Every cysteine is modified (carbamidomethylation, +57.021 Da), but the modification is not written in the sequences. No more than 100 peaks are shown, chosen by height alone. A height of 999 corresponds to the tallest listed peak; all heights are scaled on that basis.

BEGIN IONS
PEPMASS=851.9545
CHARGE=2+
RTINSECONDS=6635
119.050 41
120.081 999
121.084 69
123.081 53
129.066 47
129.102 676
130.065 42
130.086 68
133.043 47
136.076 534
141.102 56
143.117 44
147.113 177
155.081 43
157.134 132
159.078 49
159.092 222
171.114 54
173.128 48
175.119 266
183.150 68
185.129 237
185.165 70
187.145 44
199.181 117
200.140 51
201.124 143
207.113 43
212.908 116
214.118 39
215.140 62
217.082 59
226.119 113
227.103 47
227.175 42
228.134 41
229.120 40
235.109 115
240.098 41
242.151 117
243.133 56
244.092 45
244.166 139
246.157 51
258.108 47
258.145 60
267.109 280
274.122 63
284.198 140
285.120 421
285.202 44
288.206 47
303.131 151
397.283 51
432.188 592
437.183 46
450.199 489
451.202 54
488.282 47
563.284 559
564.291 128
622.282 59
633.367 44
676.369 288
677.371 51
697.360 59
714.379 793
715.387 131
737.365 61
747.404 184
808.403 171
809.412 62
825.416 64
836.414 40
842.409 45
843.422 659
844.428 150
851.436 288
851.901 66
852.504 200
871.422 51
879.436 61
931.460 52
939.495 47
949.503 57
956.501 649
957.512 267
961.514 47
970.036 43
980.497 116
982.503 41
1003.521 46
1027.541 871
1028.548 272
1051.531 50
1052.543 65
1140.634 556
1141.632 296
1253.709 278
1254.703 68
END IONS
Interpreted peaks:
175.119,y1 +R
246.157,y2 +A
488.282,y4 +LE
714.379,y6 +PE
843.422,y7 +E
956.501,y8 +L
1027.541,y9 +A
1140.634,y10 +L
1253.709,y11 +L
303.131,b3 +[Carbamyl]-ATS
450.199,b4 +F
563.284,b5 +L
676.369,b6 +L
747.404,b7 +A
697.360,y6-NH3
825.416,y7-H2O
285.120,b3-H2O
432.188,b4-H2O
157.134,int. LA-CO
185.129,int. LA
199.181,int. LL-CO
207.113,int. SF-CO
215.140,int. LE-CO
227.103,int. EP
227.175,int. LL
235.109,int. SF
243.133,int. LE
120.081,imm(F)
121.084,imm(F)+i
451.202,b4+i
564.291,b5+i
677.371,b6+i
715.387,y6+i
844.428,y7+i
957.512,y8+i
1028.548,y9+i
1141.632,y10+i
1254.703,y11+i
Leading candidate: [Carbamyl]-ATSFLLALEPELEAR [firm, 99%]
Elemental formula: C76H123N19O25
Intensity explained: 64%
From protein: Dolichyl-diphosphooligosaccharide--protein glycosyltransferase subunit 1 (RPN1, P04843)
Location: 66-80
Neutral mass: 1701.894 Da
Order not shown by the fragments: A1-S3, P10-E11, L12-E13

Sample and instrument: Sample species: Homo sapiens. Conditions of this sample: material: lung tissue; clinical group: lung adenocarcinoma tumor; method: nanoLC-MS/MS, Q Exactive Plus, data-dependent, label-free. Cleaved with trypsin. The experiment used HCD for fragmentation.